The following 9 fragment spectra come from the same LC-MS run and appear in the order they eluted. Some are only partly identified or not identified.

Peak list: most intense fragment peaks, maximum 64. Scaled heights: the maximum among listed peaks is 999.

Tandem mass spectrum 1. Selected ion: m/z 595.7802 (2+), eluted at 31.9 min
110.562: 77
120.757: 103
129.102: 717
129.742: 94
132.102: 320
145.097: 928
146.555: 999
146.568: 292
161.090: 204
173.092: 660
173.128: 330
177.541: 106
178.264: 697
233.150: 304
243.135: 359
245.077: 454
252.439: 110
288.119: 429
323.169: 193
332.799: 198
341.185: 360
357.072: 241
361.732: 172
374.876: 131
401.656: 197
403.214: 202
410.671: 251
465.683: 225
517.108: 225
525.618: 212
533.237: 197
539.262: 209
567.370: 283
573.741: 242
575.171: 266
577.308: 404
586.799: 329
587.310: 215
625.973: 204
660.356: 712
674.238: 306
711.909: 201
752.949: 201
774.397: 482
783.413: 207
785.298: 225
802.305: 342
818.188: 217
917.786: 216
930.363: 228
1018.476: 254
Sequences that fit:
- TADENPDKSTL - 95%
Error: -0.3 ppm | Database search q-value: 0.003 | Protein's organism: Homo sapiens
Peak identities: {"132.102": "y1", "233.150": "y2", "660.356": "y6", "774.397": "y7", "1018.476": "y9", "173.092": "b2", "288.119": "b3", "145.097": "a2"}

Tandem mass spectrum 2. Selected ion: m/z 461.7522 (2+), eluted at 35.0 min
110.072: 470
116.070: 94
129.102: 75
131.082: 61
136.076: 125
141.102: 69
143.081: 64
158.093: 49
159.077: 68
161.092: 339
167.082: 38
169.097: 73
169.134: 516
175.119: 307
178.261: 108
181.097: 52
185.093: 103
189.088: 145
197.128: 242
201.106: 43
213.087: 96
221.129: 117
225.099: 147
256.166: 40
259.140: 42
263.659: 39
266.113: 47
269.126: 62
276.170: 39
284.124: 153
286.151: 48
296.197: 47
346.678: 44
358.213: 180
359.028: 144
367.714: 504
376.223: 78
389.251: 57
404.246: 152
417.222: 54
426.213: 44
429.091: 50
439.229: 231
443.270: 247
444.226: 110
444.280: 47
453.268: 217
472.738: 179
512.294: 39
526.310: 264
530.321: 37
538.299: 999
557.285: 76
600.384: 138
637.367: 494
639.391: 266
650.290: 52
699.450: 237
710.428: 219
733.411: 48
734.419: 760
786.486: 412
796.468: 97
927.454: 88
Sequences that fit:
- TSPVVYTR - 98%
Error: -2.3 ppm | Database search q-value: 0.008 | Protein's organism: Homo sapiens
Peak identities: {"175.119": "y1", "276.170": "y2", "439.229": "y3", "538.299": "y4", "637.367": "y5", "734.419": "y6", "367.714": "y6^2", "189.088": "b2", "158.093": "y1-17", "259.140": "y2-17", "161.092": "a2", "296.197": "int(PVV)", "136.076": "imm. Y"}

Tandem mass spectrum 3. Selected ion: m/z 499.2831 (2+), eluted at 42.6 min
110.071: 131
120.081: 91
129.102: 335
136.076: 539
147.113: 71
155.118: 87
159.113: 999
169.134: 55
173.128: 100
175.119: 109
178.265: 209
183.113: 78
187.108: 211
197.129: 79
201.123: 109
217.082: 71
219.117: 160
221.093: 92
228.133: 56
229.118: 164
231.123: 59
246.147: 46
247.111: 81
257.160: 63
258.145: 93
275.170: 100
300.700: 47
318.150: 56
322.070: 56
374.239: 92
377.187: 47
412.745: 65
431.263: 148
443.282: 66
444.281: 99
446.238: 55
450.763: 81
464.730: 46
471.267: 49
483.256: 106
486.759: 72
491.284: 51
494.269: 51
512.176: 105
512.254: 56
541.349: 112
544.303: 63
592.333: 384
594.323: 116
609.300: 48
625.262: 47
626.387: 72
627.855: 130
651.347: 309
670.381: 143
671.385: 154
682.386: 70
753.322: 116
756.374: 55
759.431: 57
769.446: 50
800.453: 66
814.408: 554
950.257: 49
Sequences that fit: none found

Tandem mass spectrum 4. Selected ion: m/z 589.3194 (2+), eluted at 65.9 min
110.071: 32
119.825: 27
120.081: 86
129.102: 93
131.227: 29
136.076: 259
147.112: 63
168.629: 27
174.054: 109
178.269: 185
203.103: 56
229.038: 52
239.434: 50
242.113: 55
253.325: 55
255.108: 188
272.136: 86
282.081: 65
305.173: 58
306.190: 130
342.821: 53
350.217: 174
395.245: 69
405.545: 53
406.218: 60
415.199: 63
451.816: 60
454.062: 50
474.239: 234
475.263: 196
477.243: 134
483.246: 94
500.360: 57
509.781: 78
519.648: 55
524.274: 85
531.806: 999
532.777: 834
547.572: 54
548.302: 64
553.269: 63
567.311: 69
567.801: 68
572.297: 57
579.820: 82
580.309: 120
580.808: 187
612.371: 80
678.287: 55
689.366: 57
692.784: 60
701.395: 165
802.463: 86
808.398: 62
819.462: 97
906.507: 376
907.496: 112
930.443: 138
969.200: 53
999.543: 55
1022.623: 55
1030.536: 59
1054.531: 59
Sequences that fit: unassigned

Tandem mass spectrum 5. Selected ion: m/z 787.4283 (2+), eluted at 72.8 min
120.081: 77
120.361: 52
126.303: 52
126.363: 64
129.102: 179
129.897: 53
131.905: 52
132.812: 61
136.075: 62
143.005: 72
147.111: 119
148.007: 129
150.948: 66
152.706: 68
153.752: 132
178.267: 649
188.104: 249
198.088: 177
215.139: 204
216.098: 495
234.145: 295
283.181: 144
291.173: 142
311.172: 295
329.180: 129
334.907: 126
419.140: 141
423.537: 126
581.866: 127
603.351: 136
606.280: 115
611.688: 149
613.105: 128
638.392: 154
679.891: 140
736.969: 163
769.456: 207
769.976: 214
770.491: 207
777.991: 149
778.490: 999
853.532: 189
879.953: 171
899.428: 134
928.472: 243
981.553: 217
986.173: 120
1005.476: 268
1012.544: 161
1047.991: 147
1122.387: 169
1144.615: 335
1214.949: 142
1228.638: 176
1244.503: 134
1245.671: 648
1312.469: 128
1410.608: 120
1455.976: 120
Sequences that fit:
- NTITYETLKYISK - 99%
Error: +1.3 ppm | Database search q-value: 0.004 | Protein's organism: Homo sapiens
Peak identities: {"147.111": "y1", "234.145": "y2", "638.392": "y5", "981.553": "y8", "1144.615": "y9", "1245.671": "y10", "679.891": "y11^2", "216.098": "b2", "329.180": "b3", "129.102": "y1-18", "1228.638": "y10-17", "198.088": "b2-18", "311.172": "b3-18", "188.104": "a2", "136.075": "imm. Y"}

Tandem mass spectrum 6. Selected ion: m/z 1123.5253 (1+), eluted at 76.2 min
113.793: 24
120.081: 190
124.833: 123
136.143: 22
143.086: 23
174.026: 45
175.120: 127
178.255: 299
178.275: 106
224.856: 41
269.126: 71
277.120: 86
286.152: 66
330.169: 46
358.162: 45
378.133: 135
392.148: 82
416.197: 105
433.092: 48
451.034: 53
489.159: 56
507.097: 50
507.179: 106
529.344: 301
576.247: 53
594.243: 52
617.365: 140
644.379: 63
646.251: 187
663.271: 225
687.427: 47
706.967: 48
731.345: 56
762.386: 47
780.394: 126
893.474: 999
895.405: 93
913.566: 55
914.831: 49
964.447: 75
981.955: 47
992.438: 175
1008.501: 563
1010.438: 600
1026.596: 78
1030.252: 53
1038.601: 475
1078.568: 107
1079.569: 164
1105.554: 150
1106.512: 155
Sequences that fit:
- DDFERISEL - 99%
Error: -1.2 ppm | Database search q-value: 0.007 | Protein's organism: Homo sapiens
Peak identities: {"617.365": "y5", "893.474": "y7", "1008.501": "y8", "378.133": "b3", "507.179": "b4", "663.271": "b5", "992.438": "b8", "330.169": "y3-18", "489.159": "b4-18", "646.251": "b5-17", "964.447": "a8", "1106.512": "p-17", "277.120": "int(FE)", "286.152": "int(ER)", "392.148": "int(DFE)", "120.081": "imm. F"}

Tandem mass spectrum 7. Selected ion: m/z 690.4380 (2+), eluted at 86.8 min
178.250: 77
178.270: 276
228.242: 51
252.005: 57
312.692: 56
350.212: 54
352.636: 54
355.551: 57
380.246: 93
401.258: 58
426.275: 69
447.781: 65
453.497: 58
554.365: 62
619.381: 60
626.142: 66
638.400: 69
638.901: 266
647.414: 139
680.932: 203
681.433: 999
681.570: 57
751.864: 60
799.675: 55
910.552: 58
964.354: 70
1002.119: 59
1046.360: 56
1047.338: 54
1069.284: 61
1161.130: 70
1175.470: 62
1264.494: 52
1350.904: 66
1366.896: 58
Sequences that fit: no peptide assigned

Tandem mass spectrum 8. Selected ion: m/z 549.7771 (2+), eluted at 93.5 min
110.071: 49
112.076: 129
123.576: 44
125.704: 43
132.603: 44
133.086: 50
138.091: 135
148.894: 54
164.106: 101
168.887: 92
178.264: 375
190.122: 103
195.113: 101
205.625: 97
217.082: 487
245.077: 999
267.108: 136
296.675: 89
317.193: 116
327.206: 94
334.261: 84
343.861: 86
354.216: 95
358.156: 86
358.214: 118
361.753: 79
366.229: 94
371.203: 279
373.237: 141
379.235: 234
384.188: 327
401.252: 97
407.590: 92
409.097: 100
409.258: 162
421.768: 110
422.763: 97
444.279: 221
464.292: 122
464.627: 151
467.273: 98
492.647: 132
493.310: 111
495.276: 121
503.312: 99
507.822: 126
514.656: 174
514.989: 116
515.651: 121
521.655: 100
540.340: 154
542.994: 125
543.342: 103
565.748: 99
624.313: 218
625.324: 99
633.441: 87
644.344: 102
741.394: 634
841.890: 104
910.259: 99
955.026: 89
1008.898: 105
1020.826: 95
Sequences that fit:
- DELPFLHEV - 70%
Peak identities: {"384.188": "y3", "644.344": "y5", "741.394": "y6", "371.203": "y6^2", "245.077": "b2", "358.156": "b3", "217.082": "a2", "358.214": "int(LPF)", "495.276": "int(PFLH)", "624.313": "int(PFLHE)", "110.071": "imm. H"}

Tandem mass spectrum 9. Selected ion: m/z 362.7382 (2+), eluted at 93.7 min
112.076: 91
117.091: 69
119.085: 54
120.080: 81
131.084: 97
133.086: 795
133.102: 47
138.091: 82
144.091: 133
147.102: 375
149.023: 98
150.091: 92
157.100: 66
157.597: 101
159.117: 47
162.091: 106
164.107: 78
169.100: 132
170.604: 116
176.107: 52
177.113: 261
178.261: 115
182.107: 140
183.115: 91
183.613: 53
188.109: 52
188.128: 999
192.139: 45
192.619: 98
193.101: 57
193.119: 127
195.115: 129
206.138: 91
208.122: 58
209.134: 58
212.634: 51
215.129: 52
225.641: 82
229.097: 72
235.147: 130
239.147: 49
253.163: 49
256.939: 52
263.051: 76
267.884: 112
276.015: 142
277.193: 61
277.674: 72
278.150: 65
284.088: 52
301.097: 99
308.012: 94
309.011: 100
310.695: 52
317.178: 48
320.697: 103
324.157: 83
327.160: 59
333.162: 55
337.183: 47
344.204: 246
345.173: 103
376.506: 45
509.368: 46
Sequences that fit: no reliable match

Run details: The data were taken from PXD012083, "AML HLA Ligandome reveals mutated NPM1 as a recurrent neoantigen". The specimen is from Homo sapiens. Experimental condition: clinical group: acute myeloid leukemia; extract: HLA-bound peptides (immunoprecipitation). Enzyme field: none; sample not digested. Precursors were fragmented using HCD.